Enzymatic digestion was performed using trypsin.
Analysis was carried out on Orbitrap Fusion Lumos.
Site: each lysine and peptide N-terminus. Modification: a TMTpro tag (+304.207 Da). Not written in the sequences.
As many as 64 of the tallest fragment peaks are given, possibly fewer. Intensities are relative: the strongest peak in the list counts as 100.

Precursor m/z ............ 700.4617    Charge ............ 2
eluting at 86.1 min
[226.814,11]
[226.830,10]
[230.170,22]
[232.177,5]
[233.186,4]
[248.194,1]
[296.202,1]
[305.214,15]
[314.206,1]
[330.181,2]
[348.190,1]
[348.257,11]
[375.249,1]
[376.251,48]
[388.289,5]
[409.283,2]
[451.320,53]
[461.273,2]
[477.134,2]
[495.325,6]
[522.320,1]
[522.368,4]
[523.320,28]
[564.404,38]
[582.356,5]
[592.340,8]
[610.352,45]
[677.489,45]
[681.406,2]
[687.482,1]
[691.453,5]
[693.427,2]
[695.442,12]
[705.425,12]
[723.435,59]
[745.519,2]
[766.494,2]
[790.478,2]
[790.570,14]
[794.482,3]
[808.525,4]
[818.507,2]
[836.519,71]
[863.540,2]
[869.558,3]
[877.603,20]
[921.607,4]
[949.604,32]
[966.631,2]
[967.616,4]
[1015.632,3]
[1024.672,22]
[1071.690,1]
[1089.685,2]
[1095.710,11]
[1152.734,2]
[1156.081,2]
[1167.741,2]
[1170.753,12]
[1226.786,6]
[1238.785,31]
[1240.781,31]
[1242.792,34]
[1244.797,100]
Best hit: AFSILLK
Reliability: 99%
Alternatives: nothing close
Chemical formula: C55[13C]14H116N10[15N]4O15; Calculated mass: 1398.9096 Da; Cleavages seen: 6 of 6; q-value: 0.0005; Order not fixed by the main ion series: none
Peak assignments: 305.214 whole tag, 314.206 internal-SIL, 330.181 internal-FSI-H2O, 348.190 internal-FSI, 348.257 a1+, 376.251 b1+, 451.320 y1+, 461.273 internal-FSIL, 495.325 a2+, 523.320 b2+, 564.404 y2+, 582.356 a3+, 592.340 b3-H2O+, 610.352 b3+, 677.489 y3+, 691.453 precursor-H2O++, 695.442 a4+, 705.425 b4-H2O+, 723.435 b4+, 790.570 y4+, 808.525 a5+, 818.507 b5-H2O+, 836.519 b5+, 877.603 y5+, 921.607 a6+, 949.604 b6+, 1024.672 y6+